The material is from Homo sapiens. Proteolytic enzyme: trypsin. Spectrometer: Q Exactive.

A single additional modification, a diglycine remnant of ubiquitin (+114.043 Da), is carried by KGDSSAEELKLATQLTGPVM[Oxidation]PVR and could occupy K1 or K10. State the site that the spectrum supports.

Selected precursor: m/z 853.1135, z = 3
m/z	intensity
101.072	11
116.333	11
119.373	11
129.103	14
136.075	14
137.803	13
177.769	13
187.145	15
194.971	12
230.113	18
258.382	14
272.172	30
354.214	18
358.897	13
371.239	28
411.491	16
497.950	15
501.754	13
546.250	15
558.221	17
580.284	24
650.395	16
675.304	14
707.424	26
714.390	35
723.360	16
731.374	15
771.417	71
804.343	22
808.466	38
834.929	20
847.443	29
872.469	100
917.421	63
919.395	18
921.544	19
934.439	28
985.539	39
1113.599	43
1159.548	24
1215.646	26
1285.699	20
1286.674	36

Agreement with b6 at 546.250, b8 at 804.343 and b9 at 917.421 is found for K10 but not for K1. The modification is on K10: KGDSSAEELK[GG]LATQLTGPVM[Oxidation]PVR.

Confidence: 0.99
Assignments:
* 101.072 = imm Q
* 230.113 = internal-TQ
* 354.214 = y3-NH3
* 371.239 = y3
* 546.250 = b6
* 580.284 = b10++
* 650.395 = y6-CH4SO
* 675.304 = b7
* 707.424 = y7-CH4SO
* 714.390 = y6
* 771.417 = y7
* 804.343 = b8
* 808.466 = y8-CH4SO
* 834.929 = b15-NH3++
* 847.443 = p-NH3+++
* 872.469 = y8
* 917.421 = b9
* 985.539 = y9
* 1113.599 = y10
* 1159.548 = b10
* 1285.699 = y12